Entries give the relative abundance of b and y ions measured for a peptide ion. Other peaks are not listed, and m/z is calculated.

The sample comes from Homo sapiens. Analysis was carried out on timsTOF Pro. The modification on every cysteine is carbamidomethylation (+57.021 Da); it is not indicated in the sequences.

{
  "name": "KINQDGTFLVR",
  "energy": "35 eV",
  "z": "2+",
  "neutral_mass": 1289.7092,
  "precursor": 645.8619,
  "peaks": [[356.229, 38, "b3"], [599.315, 34, "b5"], [635.388, 100, "y5"], [692.409, 61, "y6"], [757.384, 45, "b7"], [807.436, 92, "y7"], [935.495, 91, "y8"], [1017.536, 47, "b9"], [1049.537, 68, "y9"], [1116.605, 33, "b10"], [1162.621, 47, "y10"]]
}

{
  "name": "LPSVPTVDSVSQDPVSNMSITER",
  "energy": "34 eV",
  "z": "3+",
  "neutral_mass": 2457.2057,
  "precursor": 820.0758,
  "peaks": [[397.245, 75, "b4"], [518.293, 36, "y4"], [567.285, 65, "y10(2+)"], [605.325, 69, "y5"], [624.798, 52, "y11(2+)"], [688.827, 66, "y12(2+)"], [694.413, 57, "b7"], [732.343, 57, "y13(2+)"], [736.366, 100, "y6"], [809.440, 65, "b8"], [850.409, 7, "y7"], [896.472, 70, "b9"], [932.441, 21, "y17(2+)"], [937.441, 40, "y8"], [995.541, 23, "b10"], [1031.491, 40, "y19(2+)"], [1036.509, 45, "y9"], [1082.573, 84, "b11"], [1133.562, 62, "y10"], [1210.631, 28, "b12"], [1248.589, 24, "y11"], [1325.658, 38, "b13"]]
}

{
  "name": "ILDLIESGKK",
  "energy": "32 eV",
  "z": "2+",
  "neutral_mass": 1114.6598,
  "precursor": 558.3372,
  "peaks": [[227.175, 48, "b2"], [332.229, 64, "y3"], [342.202, 46, "b3"], [419.261, 46, "y4"], [455.286, 42, "b4"], [548.304, 48, "y5"], [568.370, 31, "b5"], [661.388, 97, "y6"], [774.472, 80, "y7"], [841.467, 67, "b8"], [889.499, 100, "y8"], [1002.583, 93, "y9"]]
}